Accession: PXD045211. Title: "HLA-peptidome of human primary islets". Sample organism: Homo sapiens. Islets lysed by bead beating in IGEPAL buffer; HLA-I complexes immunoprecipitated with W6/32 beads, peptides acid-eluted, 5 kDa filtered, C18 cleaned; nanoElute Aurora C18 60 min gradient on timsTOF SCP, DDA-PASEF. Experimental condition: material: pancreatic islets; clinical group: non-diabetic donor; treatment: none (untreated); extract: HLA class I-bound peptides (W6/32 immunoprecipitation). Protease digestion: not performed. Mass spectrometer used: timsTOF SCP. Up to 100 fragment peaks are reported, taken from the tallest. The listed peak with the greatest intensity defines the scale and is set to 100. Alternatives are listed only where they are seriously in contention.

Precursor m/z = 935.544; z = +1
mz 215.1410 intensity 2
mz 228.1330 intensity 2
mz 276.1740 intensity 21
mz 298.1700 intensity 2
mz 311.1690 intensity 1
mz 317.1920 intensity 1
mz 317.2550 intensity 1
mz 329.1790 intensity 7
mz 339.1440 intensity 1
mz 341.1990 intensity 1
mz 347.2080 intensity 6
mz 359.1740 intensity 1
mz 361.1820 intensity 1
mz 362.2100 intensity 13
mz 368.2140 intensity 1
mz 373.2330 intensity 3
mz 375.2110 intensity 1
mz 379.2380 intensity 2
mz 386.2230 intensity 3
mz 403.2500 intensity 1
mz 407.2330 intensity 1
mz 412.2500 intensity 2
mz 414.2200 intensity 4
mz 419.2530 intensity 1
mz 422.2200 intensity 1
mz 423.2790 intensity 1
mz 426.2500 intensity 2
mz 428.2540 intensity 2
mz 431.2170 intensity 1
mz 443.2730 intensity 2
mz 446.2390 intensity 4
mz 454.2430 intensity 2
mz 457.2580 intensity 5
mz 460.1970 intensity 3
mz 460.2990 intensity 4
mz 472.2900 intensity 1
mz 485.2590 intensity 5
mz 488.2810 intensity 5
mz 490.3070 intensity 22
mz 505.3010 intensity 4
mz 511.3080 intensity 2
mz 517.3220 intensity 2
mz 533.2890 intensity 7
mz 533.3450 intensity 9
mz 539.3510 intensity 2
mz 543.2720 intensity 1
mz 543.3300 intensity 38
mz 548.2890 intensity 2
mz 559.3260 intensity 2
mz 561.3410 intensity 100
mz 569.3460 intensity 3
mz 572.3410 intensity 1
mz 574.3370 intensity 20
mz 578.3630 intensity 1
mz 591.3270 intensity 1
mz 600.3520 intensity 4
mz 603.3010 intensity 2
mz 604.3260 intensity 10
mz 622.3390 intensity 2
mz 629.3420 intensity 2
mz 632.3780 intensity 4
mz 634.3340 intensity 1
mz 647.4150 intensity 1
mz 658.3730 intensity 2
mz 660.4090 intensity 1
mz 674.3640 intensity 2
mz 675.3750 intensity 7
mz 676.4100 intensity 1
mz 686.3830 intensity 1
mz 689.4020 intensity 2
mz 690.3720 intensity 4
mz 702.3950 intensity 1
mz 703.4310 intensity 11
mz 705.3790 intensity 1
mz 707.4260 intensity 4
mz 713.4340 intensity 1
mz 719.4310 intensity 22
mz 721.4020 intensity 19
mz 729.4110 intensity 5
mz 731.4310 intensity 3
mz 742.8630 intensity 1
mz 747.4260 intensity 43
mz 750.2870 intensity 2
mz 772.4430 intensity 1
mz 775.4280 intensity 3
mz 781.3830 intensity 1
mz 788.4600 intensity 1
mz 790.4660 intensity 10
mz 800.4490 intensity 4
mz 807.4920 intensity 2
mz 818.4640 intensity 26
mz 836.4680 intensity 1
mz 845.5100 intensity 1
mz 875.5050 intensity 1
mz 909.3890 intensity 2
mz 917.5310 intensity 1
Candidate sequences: {"TIFKAWAV": "99%"}
Chemical formula: C47H70N10O10
Theoretical neutral mass: 934.5276 Da
Intensity explained: 70%
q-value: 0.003
From protein: Interferon regulatory factor 6 (IRF6, O14896)
Residues the ladder does not order: T1-I2
Fragment annotation: 215.1410 b2; 276.1740 int FK; 347.2080 int FKA; 362.2100 b3; 375.2110 y3; 386.2230 int KAW; 446.2390 y4; 457.2580 int KAWA; 460.2990 int IFKA; 472.2900 b4-H2O; 490.3070 b4; 533.2890 int FKAW; 533.3450 a5; 543.3300 b5-H2O; 561.3410 b5; 574.3370 y5; 719.4310 a6; 721.4020 y6; 729.4110 b6-H2O; 747.4260 b6; 790.4660 a7; 800.4490 b7-H2O; 818.4640 b7; 917.5310 parent-H2O